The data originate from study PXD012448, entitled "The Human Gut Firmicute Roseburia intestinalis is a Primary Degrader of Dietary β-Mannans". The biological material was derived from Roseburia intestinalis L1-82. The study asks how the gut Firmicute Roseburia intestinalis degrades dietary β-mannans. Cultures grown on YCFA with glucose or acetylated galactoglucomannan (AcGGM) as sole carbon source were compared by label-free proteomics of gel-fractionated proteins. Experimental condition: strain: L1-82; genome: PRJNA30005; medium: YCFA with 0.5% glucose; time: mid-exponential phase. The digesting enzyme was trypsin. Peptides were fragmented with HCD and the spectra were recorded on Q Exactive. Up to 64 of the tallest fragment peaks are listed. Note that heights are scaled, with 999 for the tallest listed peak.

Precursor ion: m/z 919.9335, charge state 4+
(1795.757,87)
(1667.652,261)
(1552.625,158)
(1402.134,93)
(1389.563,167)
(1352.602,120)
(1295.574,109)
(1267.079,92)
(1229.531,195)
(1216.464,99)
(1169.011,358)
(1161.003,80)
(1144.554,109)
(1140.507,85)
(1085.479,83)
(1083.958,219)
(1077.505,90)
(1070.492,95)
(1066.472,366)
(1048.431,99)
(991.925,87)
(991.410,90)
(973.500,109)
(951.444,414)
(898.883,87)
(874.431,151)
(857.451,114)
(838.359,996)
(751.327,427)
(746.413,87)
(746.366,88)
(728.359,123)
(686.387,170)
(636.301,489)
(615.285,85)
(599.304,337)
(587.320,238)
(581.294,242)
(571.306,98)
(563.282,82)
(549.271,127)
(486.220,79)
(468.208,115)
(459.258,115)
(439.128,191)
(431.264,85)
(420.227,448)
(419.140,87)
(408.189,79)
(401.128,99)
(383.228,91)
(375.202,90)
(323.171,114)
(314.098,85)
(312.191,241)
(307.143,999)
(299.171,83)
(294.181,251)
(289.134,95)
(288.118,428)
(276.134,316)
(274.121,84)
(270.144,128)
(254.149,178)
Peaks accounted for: y2 = 307.143, y3 = 420.227, y4 = 549.271, y5 = 636.301, y6 = 751.327, y7 = 838.359, y8 = 951.444, y9 = 1066.472, y10 = 1229.531, y11 = 1389.563, y12 = 1552.625, y13 = 1667.652, y14 = 1795.757, y15 2+ = 991.410, y16 2+ = 1048.431, y17 2+ = 1083.958, y18 2+ = 1140.507, y19 2+ = 1169.011, y21 2+ = 1267.079, y22 2+ = 1295.574, y23 2+ = 1352.602, y24 2+ = 1402.134, b3 = 288.118, b5 = 486.220, b6 = 599.304, b7 = 746.366, b8 = 874.431, b9 = 973.500, b11 = 1144.554, y2-H2O = 289.134, b5-H2O = 468.208, b6-H2O = 581.294, b7-H2O = 728.359, a6 = 571.306, internal GPV = 254.149, internal APT = 270.144, internal IC(cam) = 274.121, internal FQ = 276.134, internal PTL-H2O = 294.181, internal LAN = 299.171, internal PTL = 312.191, internal FQV = 375.202, internal APTL = 383.228, internal SDSE = 419.140, internal DYC(cam) = 439.128, internal PTLF = 459.258, internal PTLFQ = 587.320, internal PTLFQV = 686.387
Candidate peptides:
#1 SEAPTLFQVNGPVGLANWKDYC(cam)YDLSDSEIC(cam)K (prob. 99%)
Modifications: carbamidomethylation on C22 and carbamidomethylation on C31 | Chemical formula: C162H242N40O54S2 | Theoretical neutral mass: 3675.6861 Da | Precursor mass error: +5.1 ppm | Bonds covered: 26 of 31 | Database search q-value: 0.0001 | Source protein: ABC transporter, solute-binding protein (RIL182_01586, C7G847) | Protein positions: 120-151 | Observed mass: 3675.705 Da | Order taken from the database: S1-A3, P4-T5, P12-V13, C31-K32